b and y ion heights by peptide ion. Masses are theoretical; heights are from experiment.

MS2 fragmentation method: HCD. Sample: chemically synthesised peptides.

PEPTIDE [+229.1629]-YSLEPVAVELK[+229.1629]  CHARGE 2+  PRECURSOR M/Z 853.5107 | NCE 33
376.276 (41) "y1"
393.234 (34) "b1"
480.266 (25) "b2"
489.360 (32) "y2"
593.350 (28) "b3"
618.402 (24) "y3"
717.471 (14) "y4"
722.392 (100) "b4"
788.508 (18) "y5"
819.445 (6) "b5"
887.576 (4) "y6"
918.513 (13) "b6"
984.629 (74) "y7"
989.551 (12) "b7"
1088.619 (7) "b8"
1113.672 (12) "y8"
1217.661 (10) "b9"
1226.756 (5) "y9"
1313.788 (10) "y10"

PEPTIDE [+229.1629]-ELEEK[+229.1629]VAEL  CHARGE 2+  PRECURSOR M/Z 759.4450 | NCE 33
359.213 (30) "b1"
472.297 (11) "b2"
544.324 (30) "b5^2+"
593.858 (50) "b6^2+"
601.339 (15) "b3"
629.376 (55) "b7^2+"
693.898 (100) "b8^2+"
730.382 (13) "b4"
788.508 (9) "y5"
917.551 (8) "y6"
1046.593 (6) "y7"
1087.640 (1) "b5"
1159.677 (11) "y8"

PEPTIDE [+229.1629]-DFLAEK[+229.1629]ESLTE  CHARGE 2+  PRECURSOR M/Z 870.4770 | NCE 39
148.060 (3) "y1"
249.108 (7) "y2"
345.197 (100) "b1"
492.266 (59) "b2"
581.847 (17) "b6^2+"
605.350 (53) "b3"
646.369 (39) "b7^2+"
676.387 (48) "b4"
689.885 (45) "b8^2+"
746.427 (15) "b9^2+"
796.950 (8) "b10^2+"
805.429 (34) "b5"
935.525 (16) "y6"
1064.567 (7) "y7"
1135.604 (16) "y8"
1248.688 (6) "y9"
1395.757 (7) "y10"

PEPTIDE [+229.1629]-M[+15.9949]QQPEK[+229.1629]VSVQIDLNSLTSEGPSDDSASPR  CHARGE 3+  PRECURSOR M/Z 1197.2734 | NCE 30
175.119 (13) "y1"
272.172 (20) "y2"
359.204 (20) "y3"
377.206 (13) "b1"
430.241 (7) "y4"
517.273 (100) "y5"
608.842 (13) "b6^2+"
632.300 (73) "y6"
633.323 (40) "b3"
658.376 (27) "b7^2+"
701.892 (13) "b8^2+"
751.426 (27) "b9^2+"
815.455 (67) "b10^2+"
859.418 (7) "b5"
871.997 (33) "b11^2+"
929.511 (67) "b12^2+"
931.412 (27) "y9"
986.053 (27) "b13^2+"
988.433 (80) "y10"
1043.074 (40) "b14^2+"
1086.590 (27) "b15^2+"
1117.476 (13) "y11"
1143.132 (27) "b16^2+"
1193.656 (20) "b17^2+"
1204.508 (53) "y12"
1301.694 (20) "b19^2+"
1305.555 (60) "y13"
1418.639 (20) "y14"
1479.760 (33) "b23^2+"
1619.714 (13) "y16"
1732.798 (27) "y17"

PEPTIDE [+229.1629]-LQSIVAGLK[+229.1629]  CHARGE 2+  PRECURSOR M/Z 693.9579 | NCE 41
343.254 (98) "b1"
376.276 (67) "y1"
471.313 (72) "b2"
489.360 (19) "y2"
546.381 (65) "y3"
558.345 (100) "b3"
617.418 (71) "y4"
671.429 (76) "b4"
716.487 (46) "y5"
770.497 (56) "b5"
829.571 (11) "y6"
841.534 (27) "b6"
898.556 (25) "b7"
916.603 (19) "y7"
1011.640 (7) "b8"
1044.661 (13) "y8"

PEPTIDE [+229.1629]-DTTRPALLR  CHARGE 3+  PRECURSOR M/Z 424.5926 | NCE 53
175.119 (87) "y1"
285.192 (3) "y5^2+"
288.203 (9) "y2"
345.197 (100) "b1"
352.200 (7) "b4^2+"
400.727 (2) "b5^2+"
401.287 (9) "y3"
436.245 (1) "b6^2+"
446.245 (20) "b2"
464.290 (2) "y8^2+"
472.324 (20) "y4"
547.292 (5) "b3"
569.377 (32) "y5"
800.446 (2) "b5"